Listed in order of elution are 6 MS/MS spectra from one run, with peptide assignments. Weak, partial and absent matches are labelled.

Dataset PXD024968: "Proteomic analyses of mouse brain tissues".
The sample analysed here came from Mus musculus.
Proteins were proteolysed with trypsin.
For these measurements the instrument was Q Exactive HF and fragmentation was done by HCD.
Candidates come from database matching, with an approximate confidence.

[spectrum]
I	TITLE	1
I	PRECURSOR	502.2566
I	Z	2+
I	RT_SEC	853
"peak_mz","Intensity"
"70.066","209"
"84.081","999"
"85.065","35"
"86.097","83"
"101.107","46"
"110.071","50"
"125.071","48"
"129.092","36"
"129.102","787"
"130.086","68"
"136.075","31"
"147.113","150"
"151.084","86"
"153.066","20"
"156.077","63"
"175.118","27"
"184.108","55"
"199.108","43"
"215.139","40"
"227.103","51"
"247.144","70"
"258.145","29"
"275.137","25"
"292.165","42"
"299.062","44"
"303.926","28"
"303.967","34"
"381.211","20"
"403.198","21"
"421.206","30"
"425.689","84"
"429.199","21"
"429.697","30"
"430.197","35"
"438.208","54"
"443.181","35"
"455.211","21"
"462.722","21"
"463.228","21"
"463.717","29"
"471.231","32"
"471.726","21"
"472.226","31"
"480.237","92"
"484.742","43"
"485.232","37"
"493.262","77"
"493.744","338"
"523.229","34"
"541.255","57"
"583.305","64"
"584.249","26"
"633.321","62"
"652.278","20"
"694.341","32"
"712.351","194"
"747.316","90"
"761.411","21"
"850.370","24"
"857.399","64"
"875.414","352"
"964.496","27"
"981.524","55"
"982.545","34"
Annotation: 84.081 (imm. K-NH3), 129.102 (y1-H2O), 875.414 (y7), 493.744 (precursor-NH3^2), 712.351 (y6), 147.113 (y1), 86.097 (imm. L/I), 130.086 (y1-NH3), 583.305 (y5), 857.399 (b7), 438.208 (y7^2), 101.107 (a1), 292.165 (b2), 694.341 (y6-H2O), 136.075 (imm. Y), 421.206 (b3), 429.697 (y7-NH3^2), 275.137 (b2-NH3), 403.198 (b3-H2O), 429.199 (b7^2)
Best hit: KYEATLEK, carrying a sodium ion in place of a proton (+21.982 Da) at an undetermined site
Match probability: 90%

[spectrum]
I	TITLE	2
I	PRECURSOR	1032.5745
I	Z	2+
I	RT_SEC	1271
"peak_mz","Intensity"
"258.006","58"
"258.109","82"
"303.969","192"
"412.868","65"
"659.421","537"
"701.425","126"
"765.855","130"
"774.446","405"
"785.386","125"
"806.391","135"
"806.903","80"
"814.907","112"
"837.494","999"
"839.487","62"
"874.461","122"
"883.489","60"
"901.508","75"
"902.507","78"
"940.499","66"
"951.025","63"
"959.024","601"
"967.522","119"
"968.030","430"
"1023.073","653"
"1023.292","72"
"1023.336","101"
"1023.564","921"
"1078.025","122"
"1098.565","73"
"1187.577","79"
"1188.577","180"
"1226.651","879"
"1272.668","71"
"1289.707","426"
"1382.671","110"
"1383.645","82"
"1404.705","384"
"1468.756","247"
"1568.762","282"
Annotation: 1023.564 (precursor-NH3^2), 1023.073 (precursor-H2O^2), 701.425 (y7), 967.522 (y9), 940.499 (b8)
Best hit: RELEEAVLRHEATVAALR at M+1
Match probability: 60%

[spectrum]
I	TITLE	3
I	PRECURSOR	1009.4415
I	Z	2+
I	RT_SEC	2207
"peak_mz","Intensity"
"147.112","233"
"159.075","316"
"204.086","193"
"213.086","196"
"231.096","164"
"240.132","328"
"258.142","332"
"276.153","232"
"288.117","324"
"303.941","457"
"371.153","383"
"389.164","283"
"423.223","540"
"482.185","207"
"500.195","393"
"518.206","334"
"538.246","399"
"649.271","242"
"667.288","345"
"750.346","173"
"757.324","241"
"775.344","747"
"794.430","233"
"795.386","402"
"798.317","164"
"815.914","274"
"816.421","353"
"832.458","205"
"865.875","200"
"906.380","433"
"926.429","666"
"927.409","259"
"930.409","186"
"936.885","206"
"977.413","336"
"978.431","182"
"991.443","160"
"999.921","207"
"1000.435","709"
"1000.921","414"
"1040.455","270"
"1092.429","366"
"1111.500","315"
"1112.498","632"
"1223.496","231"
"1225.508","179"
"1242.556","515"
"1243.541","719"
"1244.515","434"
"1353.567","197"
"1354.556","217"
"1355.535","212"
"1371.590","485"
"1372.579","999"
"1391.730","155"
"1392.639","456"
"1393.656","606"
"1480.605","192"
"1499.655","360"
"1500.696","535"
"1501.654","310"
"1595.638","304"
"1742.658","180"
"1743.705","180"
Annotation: 1372.579 (y11), 775.344 (b7), 1243.541 (y10), 1000.435 (precursor-H2O^2), 926.429 (y7), 1112.498 (y9), 423.223 (y3), 1500.696 (y12), 906.380 (b8), 1000.921 (precursor-NH3^2), 795.386 (y6), 538.246 (y4), 500.195 (b5-H2O), 371.153 (b4-H2O), 1092.429 (b10), 667.288 (y5), 977.413 (b9), 518.206 (b5), 258.142 (y2-H2O), 288.117 (b3), 159.075 (b2), 1595.638 (b14), 389.164 (b4), 649.271 (y5-H2O), 757.324 (b7-H2O), 147.112 (y1), 276.153 (y2), 1223.496 (b11), 1354.556 (y11-H2O), 1355.535 (y11-NH3), 865.875 (y14^2), 213.086 (int(ET-H2O)), 1480.605 (b13), 930.409 (y15^2), 1225.508 (y10-H2O), 231.096 (int(ET)), 798.317 (b14^2)
Best hit: SAETEKEMAN[Deamidated]MKEDFEK
Match probability: 98%
Modified residues: deamidation on N10
Share of listed intensity explained: 64%
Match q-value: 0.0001

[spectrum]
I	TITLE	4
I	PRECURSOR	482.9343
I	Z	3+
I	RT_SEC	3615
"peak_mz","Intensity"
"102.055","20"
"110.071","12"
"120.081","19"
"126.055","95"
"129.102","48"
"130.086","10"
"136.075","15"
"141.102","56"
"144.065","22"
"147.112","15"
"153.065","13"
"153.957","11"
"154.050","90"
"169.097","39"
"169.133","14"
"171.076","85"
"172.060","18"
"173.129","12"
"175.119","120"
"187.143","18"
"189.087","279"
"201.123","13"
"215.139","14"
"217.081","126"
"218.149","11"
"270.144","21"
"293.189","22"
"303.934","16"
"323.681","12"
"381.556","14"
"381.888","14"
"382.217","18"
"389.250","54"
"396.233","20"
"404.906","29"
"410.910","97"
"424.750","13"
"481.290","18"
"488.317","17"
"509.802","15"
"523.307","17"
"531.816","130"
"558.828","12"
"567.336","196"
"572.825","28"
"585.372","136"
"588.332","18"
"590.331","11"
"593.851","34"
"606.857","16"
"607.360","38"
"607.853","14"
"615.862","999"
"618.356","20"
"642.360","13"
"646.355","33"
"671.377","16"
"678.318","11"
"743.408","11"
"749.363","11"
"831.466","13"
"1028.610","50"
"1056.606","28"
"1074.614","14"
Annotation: nothing assigned
Best hit: no confident match

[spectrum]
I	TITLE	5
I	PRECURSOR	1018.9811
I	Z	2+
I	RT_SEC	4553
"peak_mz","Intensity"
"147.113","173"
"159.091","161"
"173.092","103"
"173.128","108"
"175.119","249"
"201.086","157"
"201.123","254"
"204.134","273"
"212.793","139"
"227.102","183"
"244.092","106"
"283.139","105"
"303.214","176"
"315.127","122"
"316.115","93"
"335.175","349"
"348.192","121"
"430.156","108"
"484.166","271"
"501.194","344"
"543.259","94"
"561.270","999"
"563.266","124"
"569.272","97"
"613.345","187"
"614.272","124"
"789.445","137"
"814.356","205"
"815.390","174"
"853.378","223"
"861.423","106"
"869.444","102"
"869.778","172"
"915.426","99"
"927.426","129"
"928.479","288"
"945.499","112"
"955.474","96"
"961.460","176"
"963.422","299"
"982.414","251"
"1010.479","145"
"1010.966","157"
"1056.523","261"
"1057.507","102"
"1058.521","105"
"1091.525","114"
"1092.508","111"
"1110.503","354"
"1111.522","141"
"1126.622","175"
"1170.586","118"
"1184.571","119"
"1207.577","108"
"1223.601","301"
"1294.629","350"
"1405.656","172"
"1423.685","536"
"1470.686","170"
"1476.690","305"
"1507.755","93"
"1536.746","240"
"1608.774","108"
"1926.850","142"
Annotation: 561.270 (y5), 1423.685 (y12), 1110.503 (y9), 1294.629 (y11), 335.175 (y3), 501.194 (b5), 1476.690 (b13), 1223.601 (y10), 204.134 (y2), 484.166 (b5-NH3), 982.414 (y8), 1536.746 (y13), 853.378 (y7), 814.356 (b8), 227.102 (int(EP)), 961.460 (y17^2), 147.113 (y1), 1405.656 (y12-H2O), 201.086 (int(AE)), 1010.479 (precursor-NH3^2), 927.426 (b9), 614.272 (b6), 315.127 (int(AEN)), 1184.571 (b11), 1092.508 (y9-H2O), 430.156 (b4), 861.423 (y15^2), 244.092 (int(EN)), 173.092 (int(AE-CO)), 543.259 (y5-H2O), 316.115 (b3)
Best hit: N[Deamidated]AENAIEALKEYEPEMGK
Match probability: 99%
Modified residues: deamidation on N1
Share of listed intensity explained: 59%

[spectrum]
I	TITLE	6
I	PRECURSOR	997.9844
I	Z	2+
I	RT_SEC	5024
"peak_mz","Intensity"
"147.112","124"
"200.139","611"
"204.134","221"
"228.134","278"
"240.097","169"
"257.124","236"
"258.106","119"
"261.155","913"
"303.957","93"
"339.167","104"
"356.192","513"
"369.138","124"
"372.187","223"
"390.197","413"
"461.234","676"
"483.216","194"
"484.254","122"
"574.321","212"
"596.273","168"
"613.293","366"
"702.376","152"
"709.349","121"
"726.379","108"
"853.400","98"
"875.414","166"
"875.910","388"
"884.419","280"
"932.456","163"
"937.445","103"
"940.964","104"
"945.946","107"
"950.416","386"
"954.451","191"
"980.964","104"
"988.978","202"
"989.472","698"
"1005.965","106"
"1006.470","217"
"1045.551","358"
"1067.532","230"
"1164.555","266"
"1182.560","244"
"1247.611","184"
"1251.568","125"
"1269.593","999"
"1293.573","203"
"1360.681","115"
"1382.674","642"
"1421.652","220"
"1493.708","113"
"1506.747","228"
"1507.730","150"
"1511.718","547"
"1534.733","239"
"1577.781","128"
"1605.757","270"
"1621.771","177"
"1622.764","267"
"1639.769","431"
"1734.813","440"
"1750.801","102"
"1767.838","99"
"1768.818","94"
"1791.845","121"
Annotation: nothing assigned
Best hit: unassigned